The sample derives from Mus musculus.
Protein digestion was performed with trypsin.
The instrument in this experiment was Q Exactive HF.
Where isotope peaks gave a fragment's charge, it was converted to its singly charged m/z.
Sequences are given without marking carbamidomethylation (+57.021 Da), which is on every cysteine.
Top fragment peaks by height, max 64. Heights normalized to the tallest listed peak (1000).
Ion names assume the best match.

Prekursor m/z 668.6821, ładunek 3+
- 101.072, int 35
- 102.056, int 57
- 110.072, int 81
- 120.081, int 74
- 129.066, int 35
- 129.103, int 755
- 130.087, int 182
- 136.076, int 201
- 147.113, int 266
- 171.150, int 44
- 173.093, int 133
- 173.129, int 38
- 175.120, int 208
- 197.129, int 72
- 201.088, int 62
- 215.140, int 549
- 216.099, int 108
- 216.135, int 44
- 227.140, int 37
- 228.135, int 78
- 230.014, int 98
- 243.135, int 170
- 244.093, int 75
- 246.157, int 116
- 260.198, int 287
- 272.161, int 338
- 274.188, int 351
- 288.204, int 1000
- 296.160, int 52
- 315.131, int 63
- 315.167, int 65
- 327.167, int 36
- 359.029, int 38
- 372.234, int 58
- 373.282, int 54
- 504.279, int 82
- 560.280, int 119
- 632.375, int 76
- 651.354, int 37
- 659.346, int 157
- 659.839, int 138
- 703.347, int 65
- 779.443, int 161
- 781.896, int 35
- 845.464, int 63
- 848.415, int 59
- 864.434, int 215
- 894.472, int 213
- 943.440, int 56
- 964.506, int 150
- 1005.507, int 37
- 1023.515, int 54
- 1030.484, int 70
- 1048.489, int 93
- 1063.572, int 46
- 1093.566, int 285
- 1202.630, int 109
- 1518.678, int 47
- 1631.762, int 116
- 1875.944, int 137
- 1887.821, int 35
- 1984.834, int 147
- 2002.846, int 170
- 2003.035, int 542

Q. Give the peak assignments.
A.
  147.113 y(1) +K
  260.198 y(2) +L
  373.282 y(3) +I
  845.464 y(7)
  1202.630 y(11)
  651.354 y(12)²⁺ +V
  1875.944 y(17)
  216.135 b(2) +KS
  703.347 b(6)
  1518.678 b(14)
  1631.762 b(15) +I
  129.103 y(1)-H2O
  130.087 y(1)-NH3
  327.167 b(3)-NH3
  101.072 imm(Q)
  102.056 imm(E)

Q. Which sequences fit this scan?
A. KSQVMEVGGDKDDEIILK (0.99)

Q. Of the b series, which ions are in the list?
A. b2, b6, b14 and b15.

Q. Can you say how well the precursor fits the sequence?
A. From the calculated m/z, 668.6821, an error of 0.0 ppm follows.